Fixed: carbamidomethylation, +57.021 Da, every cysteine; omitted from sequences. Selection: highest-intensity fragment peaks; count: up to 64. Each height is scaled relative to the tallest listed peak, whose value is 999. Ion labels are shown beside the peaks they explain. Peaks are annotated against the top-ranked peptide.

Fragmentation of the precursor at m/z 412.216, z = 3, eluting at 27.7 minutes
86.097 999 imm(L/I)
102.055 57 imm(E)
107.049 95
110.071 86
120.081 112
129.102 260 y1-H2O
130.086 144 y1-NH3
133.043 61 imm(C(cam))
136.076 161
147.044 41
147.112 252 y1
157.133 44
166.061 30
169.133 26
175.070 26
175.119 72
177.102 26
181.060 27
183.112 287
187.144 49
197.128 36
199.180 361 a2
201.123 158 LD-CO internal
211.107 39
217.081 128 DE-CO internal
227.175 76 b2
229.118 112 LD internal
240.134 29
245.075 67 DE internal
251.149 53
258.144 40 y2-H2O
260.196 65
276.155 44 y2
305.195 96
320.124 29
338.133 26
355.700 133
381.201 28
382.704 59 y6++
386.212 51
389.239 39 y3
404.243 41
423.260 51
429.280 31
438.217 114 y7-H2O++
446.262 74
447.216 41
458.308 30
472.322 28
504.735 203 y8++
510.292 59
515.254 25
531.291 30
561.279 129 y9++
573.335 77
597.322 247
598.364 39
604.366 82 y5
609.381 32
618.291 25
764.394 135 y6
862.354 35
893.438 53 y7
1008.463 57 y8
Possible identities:
#1 LLDECSKLEK (99%)
Mods: only the fixed ones
Formula: C52H91N13O19S
Theoretical neutral mass: 1233.6275 Da
Share of listed intensity explained: 59%
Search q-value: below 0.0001
Species: Nasonia vitripennis
Neutral mass: 1233.626 Da

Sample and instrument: The biological material was derived from Nasonia vitripennis. Proteins were digested with trypsin. The instrument in this experiment was Q Exactive HF.